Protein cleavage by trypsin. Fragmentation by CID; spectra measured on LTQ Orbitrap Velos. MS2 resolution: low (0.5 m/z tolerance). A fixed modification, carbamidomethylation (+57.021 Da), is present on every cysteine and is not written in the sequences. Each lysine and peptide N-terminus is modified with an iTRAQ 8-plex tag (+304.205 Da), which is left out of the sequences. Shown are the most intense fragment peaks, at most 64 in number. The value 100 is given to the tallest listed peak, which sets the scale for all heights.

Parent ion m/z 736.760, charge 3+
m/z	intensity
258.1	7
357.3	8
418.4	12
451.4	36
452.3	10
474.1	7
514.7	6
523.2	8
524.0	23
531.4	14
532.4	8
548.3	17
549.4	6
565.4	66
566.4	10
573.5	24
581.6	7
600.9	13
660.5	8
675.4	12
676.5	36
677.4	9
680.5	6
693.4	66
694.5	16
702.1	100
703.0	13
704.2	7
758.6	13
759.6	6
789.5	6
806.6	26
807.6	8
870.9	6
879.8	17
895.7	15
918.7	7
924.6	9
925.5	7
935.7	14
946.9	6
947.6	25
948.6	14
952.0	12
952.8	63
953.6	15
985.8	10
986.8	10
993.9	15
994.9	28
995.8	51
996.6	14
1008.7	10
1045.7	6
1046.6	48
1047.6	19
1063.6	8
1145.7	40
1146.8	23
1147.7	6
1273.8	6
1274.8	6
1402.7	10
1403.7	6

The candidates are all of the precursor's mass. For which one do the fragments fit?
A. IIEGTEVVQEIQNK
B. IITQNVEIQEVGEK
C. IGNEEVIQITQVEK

IIEGTEVVQEIQNK, choice A. b and y ions with a match: 17 for A, 5 for B and 5 for C.

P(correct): 0.99
Assigned peaks:
702.1  b10^2+
693.4  y3
565.4  y2
1046.6  b7
1145.7  b8
676.5  y3-NH3
451.4  y1
806.6  y4
947.6  b6
573.5  b8^2+
1146.8  b8 isotope
524.0  b7^2+
1047.6  b7 isotope
548.3  y2-NH3
879.8  b13^2+
694.5  y3 isotope
935.7  y5
948.6  b6 isotope
531.4  b2
758.6  b11^2+
418.4  b1
675.4  y3-H2O
566.4  y2 isotope
452.3  y1 isotope
1402.7  b10
677.4  y3-NH3 isotope
660.5  b3
807.6  y4 isotope
1063.6  y6
1273.8  b9
1045.7  y6-H2O
789.5  y4-NH3
1403.7  b10 isotope
549.4  y2-NH3 isotope
1274.8  b9 isotope